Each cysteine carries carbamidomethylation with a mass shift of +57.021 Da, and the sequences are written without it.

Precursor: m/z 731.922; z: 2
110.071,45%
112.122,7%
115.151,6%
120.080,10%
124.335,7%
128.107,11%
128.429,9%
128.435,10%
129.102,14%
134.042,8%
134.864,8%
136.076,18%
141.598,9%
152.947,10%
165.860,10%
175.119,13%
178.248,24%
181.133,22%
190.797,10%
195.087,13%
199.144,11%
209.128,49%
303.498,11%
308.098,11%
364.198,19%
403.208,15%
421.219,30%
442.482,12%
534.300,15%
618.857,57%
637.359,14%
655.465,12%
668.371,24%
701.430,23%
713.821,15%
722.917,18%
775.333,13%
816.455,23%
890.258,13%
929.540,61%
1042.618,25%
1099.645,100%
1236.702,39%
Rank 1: (ac)-LAHGIIDVNSLLR [80%]
Peak labels: 110.071 (imm. H), 128.107 (a1), 175.119 (y1), 195.087 (HG internal), 199.144 (a2), 209.128 (b2-H2O), 364.198 (b3), 403.208 (b4-H2O), 421.219 (b4), 534.300 (b5), 618.857 (y11 2+), 701.430 (y6), 722.917 (p-H2O 2+), 816.455 (y7), 929.540 (y8), 1042.618 (y9), 1099.645 (y10), 1236.702 (y11)

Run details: The sample was sourced from Prevotella intermedia ATCC 25611 = DSM 20706. Sample details: strain: ATCC 25611. The protease used was trypsin. Instrument | Orbitrap Fusion Lumos.